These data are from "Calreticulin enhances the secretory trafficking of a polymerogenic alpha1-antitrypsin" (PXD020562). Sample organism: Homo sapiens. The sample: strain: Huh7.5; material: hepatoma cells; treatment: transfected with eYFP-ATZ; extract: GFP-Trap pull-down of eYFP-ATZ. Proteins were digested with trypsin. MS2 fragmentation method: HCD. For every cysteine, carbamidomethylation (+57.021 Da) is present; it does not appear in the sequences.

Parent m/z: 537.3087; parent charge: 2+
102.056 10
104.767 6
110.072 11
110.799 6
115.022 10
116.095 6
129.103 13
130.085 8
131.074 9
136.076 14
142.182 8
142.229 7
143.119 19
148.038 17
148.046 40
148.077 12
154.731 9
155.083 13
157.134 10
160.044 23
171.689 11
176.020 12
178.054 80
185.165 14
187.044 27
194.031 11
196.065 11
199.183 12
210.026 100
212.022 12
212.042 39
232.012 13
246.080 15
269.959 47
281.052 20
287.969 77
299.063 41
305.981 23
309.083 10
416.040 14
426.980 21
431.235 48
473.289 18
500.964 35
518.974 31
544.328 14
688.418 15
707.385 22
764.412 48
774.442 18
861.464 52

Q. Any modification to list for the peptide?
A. Negative.

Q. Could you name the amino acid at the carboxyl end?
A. R (arginine).

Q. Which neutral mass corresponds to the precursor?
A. 1072.603 Da, the result of (m/z minus 1.00728) times 2.

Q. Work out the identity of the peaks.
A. 473.289 y4 | 544.328 y5 +A | 707.385 y6 +Y | 764.412 y7 +G | 861.464 y8 +P | 431.235 y8 2+ | 185.165 a2 | 136.076 imm. Y

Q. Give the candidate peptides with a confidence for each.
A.
1. LVPGYAGLQR | 0.99